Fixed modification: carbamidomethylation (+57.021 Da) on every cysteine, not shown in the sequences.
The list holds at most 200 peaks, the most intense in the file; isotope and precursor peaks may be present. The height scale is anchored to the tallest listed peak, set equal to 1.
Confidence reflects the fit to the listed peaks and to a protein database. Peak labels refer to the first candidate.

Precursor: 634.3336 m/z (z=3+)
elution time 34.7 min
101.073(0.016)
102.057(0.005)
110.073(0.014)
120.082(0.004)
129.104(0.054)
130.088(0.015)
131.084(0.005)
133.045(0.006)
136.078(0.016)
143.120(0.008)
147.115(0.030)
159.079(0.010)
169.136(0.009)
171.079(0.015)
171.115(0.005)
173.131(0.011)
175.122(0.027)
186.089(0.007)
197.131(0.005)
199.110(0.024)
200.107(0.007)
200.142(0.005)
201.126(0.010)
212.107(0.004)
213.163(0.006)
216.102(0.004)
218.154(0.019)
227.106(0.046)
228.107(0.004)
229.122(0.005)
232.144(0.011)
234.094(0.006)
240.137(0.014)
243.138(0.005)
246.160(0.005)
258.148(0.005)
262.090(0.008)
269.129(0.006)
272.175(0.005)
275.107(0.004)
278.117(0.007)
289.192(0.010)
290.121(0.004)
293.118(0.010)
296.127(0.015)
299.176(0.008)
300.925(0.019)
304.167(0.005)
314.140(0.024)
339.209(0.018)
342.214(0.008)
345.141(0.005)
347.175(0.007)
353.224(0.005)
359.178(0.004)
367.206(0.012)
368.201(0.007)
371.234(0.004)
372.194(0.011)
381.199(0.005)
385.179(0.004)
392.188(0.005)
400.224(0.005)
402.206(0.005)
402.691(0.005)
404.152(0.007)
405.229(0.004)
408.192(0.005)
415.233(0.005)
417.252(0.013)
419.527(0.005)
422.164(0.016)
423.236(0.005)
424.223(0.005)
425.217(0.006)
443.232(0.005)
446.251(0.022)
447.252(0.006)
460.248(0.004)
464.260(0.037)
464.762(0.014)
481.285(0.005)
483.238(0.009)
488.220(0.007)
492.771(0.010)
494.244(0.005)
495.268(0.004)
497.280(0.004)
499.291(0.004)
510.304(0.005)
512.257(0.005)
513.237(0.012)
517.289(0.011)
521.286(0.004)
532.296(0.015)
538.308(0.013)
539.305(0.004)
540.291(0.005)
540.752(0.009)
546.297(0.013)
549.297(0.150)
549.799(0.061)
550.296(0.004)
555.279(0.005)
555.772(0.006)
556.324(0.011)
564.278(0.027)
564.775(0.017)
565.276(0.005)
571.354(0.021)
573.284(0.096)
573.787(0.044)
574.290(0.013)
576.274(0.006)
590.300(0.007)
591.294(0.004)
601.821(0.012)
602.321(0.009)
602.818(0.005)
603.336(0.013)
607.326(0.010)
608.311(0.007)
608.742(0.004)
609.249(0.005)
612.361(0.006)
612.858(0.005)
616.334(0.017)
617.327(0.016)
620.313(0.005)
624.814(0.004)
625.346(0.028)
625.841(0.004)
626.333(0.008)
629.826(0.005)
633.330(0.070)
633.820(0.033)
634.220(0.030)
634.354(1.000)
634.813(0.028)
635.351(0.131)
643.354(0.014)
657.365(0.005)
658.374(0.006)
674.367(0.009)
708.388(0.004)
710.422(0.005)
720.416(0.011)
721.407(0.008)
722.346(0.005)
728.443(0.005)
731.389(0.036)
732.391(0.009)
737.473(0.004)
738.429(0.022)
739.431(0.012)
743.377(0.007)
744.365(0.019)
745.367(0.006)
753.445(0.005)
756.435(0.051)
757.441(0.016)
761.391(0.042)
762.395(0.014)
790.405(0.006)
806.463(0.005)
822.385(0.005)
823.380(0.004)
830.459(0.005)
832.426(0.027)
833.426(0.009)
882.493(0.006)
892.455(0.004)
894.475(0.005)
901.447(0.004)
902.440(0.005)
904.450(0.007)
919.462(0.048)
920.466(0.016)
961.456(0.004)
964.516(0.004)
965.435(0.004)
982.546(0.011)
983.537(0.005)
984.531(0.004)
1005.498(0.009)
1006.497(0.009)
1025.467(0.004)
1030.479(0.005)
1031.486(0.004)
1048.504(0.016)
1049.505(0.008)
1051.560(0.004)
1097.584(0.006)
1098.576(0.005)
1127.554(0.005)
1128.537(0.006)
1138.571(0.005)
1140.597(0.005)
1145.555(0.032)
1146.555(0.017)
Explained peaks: 147.115 -> y1, 218.154 -> y2, 289.192 -> y3, 417.252 -> y4, 546.297 -> y5, 761.391 -> y7, 381.199 -> y7++, 832.426 -> y8, 919.462 -> y9, 1048.504 -> y10, 1145.555 -> y11, 573.284 -> y11++, 629.826 -> y12++, 258.148 -> b2, 443.232 -> b4, 556.324 -> b5, 643.354 -> b6, 756.435 -> b7, 982.546 -> b9, 1140.597 -> b11, 129.104 -> y1-H2O, 130.088 -> y1-NH3, 200.142 -> y2-H2O, 201.126 -> y2-NH3, 400.224 -> y4-NH3, 743.377 -> y7-H2O, 744.365 -> y7-NH3, 372.194 -> y7-H2O++, 901.447 -> y9-H2O, 902.440 -> y9-NH3, 1127.554 -> y11-H2O, 1128.537 -> y11-NH3, 564.278 -> y11-H2O++, 240.137 -> b2-H2O, 425.217 -> b4-H2O, 538.308 -> b5-H2O, 625.346 -> b6-H2O, 738.429 -> b7-H2O, 964.516 -> b9-H2O, 1051.560 -> b10-H2O, 102.057 -> a1, 415.233 -> a4, 728.443 -> a7, 296.127 -> PES-H2O internal, 299.176 -> GQI internal, 314.140 -> PES internal, 385.179 -> PESA internal, 513.237 -> PESAQ internal, 101.073 -> Imm-Q, 564.775 -> y11-H2O++ isotope, 565.276 -> y11-H2O++ 2nd isotope, 573.787 -> y11++ isotope, 574.290 -> y11++ 2nd isotope, 739.431 -> b7-H2O isotope, 745.367 -> y7-NH3 isotope, 757.441 -> b7 isotope, 762.395 -> y7 isotope, 833.426 -> y8 isotope, 920.466 -> y9 isotope, 1049.505 -> y10 isotope, 1146.555 -> y11 isotope
Top hit: EKGQISLPESAQSEQAAK
Reliability: 99%
Modified residues: none; Molecular formula: C79H133N23O31; Theoretical neutral mass: 1899.9538 Da; Intensity explained: 28%; Cleavages seen: 14 of 17

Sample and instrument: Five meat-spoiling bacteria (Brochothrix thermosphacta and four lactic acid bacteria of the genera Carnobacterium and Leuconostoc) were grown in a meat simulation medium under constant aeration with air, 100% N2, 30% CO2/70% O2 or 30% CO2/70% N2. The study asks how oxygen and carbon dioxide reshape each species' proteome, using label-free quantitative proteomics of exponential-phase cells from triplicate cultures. Conditions of this sample: material: bacterial cells; medium: meat simulation medium; time: exponential growth phase. The peptides result from digestion with trypsin. Spectra were recorded on Q Exactive HF-X using HCD fragmentation.